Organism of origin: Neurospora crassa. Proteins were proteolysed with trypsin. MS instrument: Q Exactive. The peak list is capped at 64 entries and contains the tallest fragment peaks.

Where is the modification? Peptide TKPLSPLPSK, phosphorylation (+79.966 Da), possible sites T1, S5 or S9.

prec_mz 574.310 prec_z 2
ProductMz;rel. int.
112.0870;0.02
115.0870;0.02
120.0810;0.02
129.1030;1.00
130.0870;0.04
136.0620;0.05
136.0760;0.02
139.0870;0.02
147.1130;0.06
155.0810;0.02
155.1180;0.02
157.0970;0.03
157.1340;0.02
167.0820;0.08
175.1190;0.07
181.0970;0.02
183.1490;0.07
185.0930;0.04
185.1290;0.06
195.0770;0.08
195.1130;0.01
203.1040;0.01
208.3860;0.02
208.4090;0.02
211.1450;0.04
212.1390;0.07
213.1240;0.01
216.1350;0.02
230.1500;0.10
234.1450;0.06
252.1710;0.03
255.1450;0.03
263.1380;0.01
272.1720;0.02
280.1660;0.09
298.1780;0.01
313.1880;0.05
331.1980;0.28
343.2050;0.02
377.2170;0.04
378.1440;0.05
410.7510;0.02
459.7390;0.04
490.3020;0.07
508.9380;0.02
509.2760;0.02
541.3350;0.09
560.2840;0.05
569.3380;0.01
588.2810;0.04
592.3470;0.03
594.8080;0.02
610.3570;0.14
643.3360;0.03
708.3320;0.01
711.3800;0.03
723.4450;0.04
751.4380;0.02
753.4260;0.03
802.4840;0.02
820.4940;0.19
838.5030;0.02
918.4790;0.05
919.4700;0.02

With the modification at S5, the peptide reads TKPLS(ph)PLPSK. Compatible with b2 at 230.1500, y8^2 at 459.7390 and y8 at 918.4790: S5. Not compatible: T1. There is a fit between y2 at 234.1450, y3 at 331.1980 and y5 at 541.3350 and S5, and none between y2 at 234.1450, y3 at 331.1980 and y5 at 541.3350 and S9.

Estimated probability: 0.99
Fragment annotation:
y1-H2O 129.1030
y3 331.1980
y8-H3PO4 820.4940
y6-H3PO4 610.3570
b2 230.1500
int LPS-H2O 280.1660
y5 541.3350
b2-H2O 212.1390
y1 147.1130
y2 234.1450
int PLS(ph) 378.1440
y8 918.4790
y3-H2O 313.1880
y1-NH3 130.0870
y8^2 459.7390
y7-H3PO4 723.4450
int PLS(ph)PL 588.2810
y8-H3PO4^2 410.7510
y2-H2O 216.1350
y6 708.3320
b2-NH3 213.1240
int LPS 298.1780